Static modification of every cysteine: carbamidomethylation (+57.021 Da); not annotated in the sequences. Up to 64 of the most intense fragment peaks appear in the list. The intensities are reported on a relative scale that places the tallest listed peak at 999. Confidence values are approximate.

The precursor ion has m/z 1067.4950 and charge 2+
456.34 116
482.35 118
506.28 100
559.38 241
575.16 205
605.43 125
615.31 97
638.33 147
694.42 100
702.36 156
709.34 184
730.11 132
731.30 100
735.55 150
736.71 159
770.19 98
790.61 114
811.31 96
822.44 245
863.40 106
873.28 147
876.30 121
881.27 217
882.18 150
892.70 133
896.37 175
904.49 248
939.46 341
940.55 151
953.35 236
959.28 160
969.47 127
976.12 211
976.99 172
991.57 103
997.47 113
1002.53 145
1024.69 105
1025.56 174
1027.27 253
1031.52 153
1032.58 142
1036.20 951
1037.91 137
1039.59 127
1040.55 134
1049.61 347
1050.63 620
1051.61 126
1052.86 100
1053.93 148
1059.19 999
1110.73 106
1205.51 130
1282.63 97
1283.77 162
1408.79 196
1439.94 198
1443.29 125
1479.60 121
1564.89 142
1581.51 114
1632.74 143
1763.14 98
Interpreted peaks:
y6	638.33
y7	709.34
y8	822.44
y10	1024.69
y12	1282.63
y16	1632.74
b5	559.38
b14-NH3	1479.60
y9 or a9	953.35
Plausible peptides:
1. EKN[Deamidated]EGHGVEEAMIATGEFGK, 0.70

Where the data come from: The sample originates from Cutibacterium granulosum DSM 20700. The protease here was trypsin. MS/MS on Orbitrap Fusion Lumos, fragmentation by CID. Fragment m/z values are accurate only to about 0.5.